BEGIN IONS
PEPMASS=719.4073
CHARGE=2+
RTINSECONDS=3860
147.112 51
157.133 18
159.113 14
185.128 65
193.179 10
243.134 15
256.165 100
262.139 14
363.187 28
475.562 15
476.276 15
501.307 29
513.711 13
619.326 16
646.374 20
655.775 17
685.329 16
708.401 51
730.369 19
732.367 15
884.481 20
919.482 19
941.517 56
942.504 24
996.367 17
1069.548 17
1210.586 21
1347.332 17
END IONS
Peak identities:
147.112	y1+ +K
262.139	y2+ +D
363.187	y3+ +T
476.276	y4+ +I
646.374	y6+ +GI
884.481	y8+ +HT
1069.548	y10+ +QG
185.128	b2+ +LA
256.165	b3+ +A
157.133	a2+
Assignment: LAAIQGHTGIITDK (prob. 99%)
Modified residues: none | Molecular formula: C63H108N18O20 | Theoretical neutral mass: 1436.7987 Da | Error: +0.9 ppm | Explained intensity: 48% | Backbone bonds with an ion: 9 of 13 | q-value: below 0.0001 | Neutral mass: 1436.800 Da | Residues the ladder does not order: L1-A2, Q5-G6, H7-T8, G9-I10

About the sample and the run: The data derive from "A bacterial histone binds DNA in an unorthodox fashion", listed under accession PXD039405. Recorded for this sample: organism: Bdellovibrio bacteriovorus; material: cells; extract: whole cell extract; method: Q Exactive, HCD, 120 min gradient. Proteolysis: trypsin. The spectra were recorded with HCD fragmentation.